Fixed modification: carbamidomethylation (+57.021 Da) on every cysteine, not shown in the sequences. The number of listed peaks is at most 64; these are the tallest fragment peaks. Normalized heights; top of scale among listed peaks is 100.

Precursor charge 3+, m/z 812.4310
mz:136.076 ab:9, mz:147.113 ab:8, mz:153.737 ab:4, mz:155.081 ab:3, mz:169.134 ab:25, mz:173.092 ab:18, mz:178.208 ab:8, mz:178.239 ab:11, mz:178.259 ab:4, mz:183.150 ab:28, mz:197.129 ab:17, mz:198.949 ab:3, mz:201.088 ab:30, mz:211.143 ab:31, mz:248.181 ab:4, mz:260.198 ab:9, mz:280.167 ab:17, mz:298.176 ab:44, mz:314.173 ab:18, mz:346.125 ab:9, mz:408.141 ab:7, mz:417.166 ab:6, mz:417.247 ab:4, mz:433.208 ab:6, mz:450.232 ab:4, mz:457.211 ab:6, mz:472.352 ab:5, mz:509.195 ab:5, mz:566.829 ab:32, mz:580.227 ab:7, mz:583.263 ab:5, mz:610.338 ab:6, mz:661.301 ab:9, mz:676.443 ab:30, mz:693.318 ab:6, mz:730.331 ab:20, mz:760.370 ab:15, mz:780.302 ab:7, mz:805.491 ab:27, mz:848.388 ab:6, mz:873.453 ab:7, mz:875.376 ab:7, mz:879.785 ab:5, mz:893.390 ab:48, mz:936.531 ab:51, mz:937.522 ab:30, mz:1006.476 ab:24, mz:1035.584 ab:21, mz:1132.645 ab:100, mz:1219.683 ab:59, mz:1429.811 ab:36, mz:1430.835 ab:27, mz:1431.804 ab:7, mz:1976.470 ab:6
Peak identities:
immonium Y: 136.076
y1: 147.113
int. PV-CO: 169.134
a2: 173.092
int. IP-CO: 183.150
int. PV: 197.129
b2: 201.088
int. IP: 211.143
y2: 260.198
int. PLS-H2O: 280.167
int. PLS: 298.176
b3: 314.173
int. TDE: 346.125
int. DEY: 408.141
int. ATDE: 417.166
int. EGFV: 433.208
int. PVME: 457.211
y4: 472.352
y10²⁺: 566.829
y11²⁺: 610.338
int. PVMEGF: 661.301
y6: 676.443
b7: 730.331
y7: 805.491
b8-H2O: 875.376
b8: 893.390
y8: 936.531
b9: 1006.476
y9: 1035.584
y10: 1132.645
y11: 1219.683
y13: 1429.811
Candidate sequences: {"AELATDEYIPLSPVMEGFVILK": 0.99}
Elemental formula: C113H179N23O34S
Calculated monoisotopic mass: 2434.2706 Da
Intensity explained: 81%
Backbone bonds with an ion: 14 of 21
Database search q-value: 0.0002
Observed mass: 2434.271 Da

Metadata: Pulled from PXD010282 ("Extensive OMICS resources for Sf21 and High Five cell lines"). The study covers Spodoptera frugiperda and Trichoplusia ni. Conditions of this sample: strain: High Five; material: cells; extract: tryptic peptides, high pH reversed-phase prefractionated; method: MaxQuant Andromeda peak list, HCD FTMS. The enzyme used for digestion was trypsin. Note that fragments of known charge are reported as if singly charged.